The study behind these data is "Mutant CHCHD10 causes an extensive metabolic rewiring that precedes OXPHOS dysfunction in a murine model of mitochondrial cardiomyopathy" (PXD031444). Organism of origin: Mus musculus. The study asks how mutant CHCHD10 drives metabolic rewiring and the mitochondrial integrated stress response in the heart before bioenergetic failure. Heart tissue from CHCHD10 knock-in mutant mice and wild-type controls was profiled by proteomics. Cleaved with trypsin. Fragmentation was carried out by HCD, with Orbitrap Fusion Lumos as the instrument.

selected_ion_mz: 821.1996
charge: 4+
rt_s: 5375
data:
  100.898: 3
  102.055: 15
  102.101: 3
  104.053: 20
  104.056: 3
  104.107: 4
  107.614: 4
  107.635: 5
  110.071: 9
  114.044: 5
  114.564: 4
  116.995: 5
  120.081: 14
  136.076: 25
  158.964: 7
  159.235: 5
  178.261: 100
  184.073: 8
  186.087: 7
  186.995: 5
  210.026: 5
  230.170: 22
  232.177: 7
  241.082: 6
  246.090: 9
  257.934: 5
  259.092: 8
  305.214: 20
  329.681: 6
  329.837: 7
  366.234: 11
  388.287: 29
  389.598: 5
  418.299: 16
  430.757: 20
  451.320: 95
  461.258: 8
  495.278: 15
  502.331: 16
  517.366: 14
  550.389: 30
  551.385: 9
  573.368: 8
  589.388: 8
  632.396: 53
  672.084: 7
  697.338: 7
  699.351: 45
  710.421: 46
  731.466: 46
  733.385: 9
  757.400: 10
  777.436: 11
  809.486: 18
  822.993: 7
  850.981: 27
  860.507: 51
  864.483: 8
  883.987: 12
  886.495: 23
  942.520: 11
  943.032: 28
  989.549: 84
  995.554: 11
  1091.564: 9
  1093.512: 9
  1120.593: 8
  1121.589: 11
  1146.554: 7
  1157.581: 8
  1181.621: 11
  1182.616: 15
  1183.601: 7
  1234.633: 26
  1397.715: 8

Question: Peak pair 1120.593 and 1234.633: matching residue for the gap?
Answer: They sit 114.040 apart, and that matches asparagine (N) (residue mass 114.043).

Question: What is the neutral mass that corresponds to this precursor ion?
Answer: Neutral mass: 3280.769 Da; formula: (m/z − 1.00728) × 4.

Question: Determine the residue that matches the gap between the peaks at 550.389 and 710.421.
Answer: The difference is 160.032, which corresponds to cysteine (C) with carbamidomethylation, residue mass 160.031.

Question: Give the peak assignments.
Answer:
451.320,y_1 +K[+304.2071]
550.389,y_2 +V
710.421,y_3 +C[+57.0215]
809.486,y_4 +V
995.554,y_6 +GE
1181.621,y_8 +GE
850.981,y_10^2 +SK[+304.2071]
886.495,y_11^2 +A
418.299,b_1 +[+304.2071]-L
517.366,b_2 +V
632.396,b_3 +D
731.466,b_4 +V
860.507,b_5 +E
989.549,b_6 +E
1120.593,b_7 +M
1234.633,b_8 +N
461.258,y_5-NH3^2
241.082,internal-EE-H2O
246.090,internal-MN
259.092,internal-EE
102.055,imm(E)
104.053,imm(M)
136.076,imm(Y)
305.214,tag ion
1121.589,b_7+i
1182.616,y_8+i

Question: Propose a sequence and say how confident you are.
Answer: [+304.2071]-LVDVEEMNYLASK[+304.2071]GEGEVC[+57.0215]VK[+304.2071] - 99%

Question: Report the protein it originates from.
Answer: Long-chain-fatty-acid--CoA ligase 1 (Acsl1, P41216), residues 492 to 512.

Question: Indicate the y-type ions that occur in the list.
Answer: y1, y2, y3, y4, y6, y8, y10 and y11.

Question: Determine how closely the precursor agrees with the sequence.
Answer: Using the theoretical m/z of 821.1949, one obtains an error of +5.7 ppm.